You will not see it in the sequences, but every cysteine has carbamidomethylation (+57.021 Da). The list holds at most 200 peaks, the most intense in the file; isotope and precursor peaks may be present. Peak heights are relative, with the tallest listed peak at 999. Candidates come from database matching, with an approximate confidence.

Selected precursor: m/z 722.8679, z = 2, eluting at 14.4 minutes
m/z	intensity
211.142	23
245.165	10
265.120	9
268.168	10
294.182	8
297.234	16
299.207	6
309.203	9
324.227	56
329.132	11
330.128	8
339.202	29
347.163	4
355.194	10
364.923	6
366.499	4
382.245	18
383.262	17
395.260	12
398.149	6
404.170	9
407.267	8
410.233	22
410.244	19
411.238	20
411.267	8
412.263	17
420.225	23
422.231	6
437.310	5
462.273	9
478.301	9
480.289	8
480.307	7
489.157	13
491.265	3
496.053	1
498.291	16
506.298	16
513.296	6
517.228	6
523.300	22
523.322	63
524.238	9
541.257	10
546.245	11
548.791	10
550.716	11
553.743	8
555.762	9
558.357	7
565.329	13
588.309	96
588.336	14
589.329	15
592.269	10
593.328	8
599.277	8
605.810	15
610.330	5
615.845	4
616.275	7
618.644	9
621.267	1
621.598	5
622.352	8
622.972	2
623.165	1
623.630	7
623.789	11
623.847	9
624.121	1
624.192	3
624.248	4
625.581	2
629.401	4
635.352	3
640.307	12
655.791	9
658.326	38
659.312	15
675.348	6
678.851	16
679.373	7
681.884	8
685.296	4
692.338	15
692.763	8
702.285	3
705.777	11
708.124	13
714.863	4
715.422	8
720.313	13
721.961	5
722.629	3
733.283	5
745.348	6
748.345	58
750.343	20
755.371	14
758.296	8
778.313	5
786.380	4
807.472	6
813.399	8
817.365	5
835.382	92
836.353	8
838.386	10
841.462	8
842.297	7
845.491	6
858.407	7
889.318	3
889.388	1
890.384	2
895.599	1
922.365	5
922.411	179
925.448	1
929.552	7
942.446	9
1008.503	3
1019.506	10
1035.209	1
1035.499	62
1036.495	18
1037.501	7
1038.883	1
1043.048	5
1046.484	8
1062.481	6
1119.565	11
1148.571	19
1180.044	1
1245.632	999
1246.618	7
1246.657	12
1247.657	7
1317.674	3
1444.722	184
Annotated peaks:
| m/z | ion |
|---|---|
| 420.225 | y3 |
| 491.265 | y4 |
| 588.309 | y5 |
| 748.345 | y6 |
| 835.382 | y7 |
| 922.411 | y8 |
| 1035.499 | y9 |
| 1148.571 | y10 |
| 1245.632 | y11 |
| 410.244 | b4 |
| 523.322 | b5 |
| 817.365 | y7-H2O |
| 506.298 | b5-NH3 |
| 593.328 | b6-NH3 |
| 679.373 | b7-H2O |
| 382.245 | a4 |
| 1444.722 | precursor |
| 211.142 | internal PL |
| 324.227 | internal PLI |
| 339.202 | internal QPL |
| 489.157 | internal CPAC |
| 498.291 | internal PLISS |
| 658.326 | internal PLISSC |
| 1036.495 | y9 M+1 |
| 1037.501 | y9 M+2 |
Matches:
* AQPLISSCPACLK, 99%
Theoretical neutral mass: 1443.7214 Da | Error: -0.1 ppm | Measured neutral mass: 1443.721 Da | Residues the ladder does not order: A1-Q2, C11-K13

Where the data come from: The sample comes from Saccharomyces cerevisiae. The sample: strain: BY4741; material: isolated vacuoles; genotype: vps35 deletion; time: stationary phase. Digestion was done with trypsin. Instrument of acquisition: timsTOF Pro.